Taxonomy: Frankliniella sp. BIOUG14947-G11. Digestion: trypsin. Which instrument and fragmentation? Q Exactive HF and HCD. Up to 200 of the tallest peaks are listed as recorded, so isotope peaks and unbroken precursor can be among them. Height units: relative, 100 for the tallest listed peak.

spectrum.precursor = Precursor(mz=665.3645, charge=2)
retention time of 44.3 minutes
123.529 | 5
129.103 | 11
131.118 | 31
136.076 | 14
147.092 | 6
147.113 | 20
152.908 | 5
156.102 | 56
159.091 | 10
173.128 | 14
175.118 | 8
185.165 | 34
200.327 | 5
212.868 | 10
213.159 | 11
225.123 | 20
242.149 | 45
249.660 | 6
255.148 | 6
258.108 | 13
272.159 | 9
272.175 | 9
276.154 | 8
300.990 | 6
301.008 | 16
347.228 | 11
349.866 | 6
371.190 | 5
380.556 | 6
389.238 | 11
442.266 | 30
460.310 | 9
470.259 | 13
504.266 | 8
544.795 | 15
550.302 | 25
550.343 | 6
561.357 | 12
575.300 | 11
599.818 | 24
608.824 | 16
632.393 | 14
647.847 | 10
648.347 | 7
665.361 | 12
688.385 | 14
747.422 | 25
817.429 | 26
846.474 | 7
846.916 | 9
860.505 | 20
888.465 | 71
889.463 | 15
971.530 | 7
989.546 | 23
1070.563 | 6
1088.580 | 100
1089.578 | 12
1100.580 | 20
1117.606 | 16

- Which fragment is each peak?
  147.113 = y1+ +K, 276.154 = y2+ +E, 389.238 = y3+ +L, 504.266 = y4+ +D, 575.300 = y5+ +A, 688.385 = y6+ +L, 817.429 = y7+ +E, 888.465 = y8+ +A, 1088.580 = y9+ +K(lac), 544.795 = y9++, 608.824 = y10++ +Q, 242.149 = b2+ +LQ, 442.266 = b3+ +K(lac), 129.103 = y1-H2O+, 1070.563 = y9-H2O+, 599.818 = y10-H2O++, 225.123 = b2-NH3+, 665.361 = precursor++, 272.159 = int. K(lac)A, 889.463 = y8+ isotope, 1089.578 = y9+ isotope

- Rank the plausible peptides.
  {"LQK(lac)AELADLEK": "90%"}